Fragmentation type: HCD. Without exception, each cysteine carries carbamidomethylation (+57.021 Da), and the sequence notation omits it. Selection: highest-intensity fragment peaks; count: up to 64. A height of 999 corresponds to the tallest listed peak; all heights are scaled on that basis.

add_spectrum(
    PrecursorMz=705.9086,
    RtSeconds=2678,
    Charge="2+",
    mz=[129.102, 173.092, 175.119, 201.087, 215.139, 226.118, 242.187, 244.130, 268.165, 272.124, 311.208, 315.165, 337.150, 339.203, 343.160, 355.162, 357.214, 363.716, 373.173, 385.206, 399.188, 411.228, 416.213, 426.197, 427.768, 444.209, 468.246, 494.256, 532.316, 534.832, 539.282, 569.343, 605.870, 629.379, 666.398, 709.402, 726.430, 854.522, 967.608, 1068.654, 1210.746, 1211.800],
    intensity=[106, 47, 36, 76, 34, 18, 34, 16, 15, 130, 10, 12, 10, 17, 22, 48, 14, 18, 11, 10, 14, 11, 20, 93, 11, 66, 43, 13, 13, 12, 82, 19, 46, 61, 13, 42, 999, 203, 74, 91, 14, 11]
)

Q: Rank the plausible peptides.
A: AEAATLKPPPFLR
Reliability: secure, 99%

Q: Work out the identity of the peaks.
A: 175.119 (y1) | 532.316 (y4) | 629.379 (y5) | 726.430 (y6) | 363.716 (y6^2) | 854.522 (y7) | 427.768 (y7^2) | 967.608 (y8) | 1068.654 (y9) | 534.832 (y9^2) | 1210.746 (y11) | 605.870 (y11^2) | 201.087 (b2) | 272.124 (b3) | 343.160 (b4) | 444.209 (b5) | 709.402 (y6-NH3) | 426.197 (b5-H2O) | 539.282 (b6-H2O) | 173.092 (a2) | 244.130 (a3) | 315.165 (a4) | 416.213 (a5) | 215.139 (TL internal) | 242.187 (LK internal) | 357.214 (AATL internal) | 373.173 (EAAT internal)

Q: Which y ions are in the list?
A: y1, y4, y5, y6, y7, y8, y9 and y11.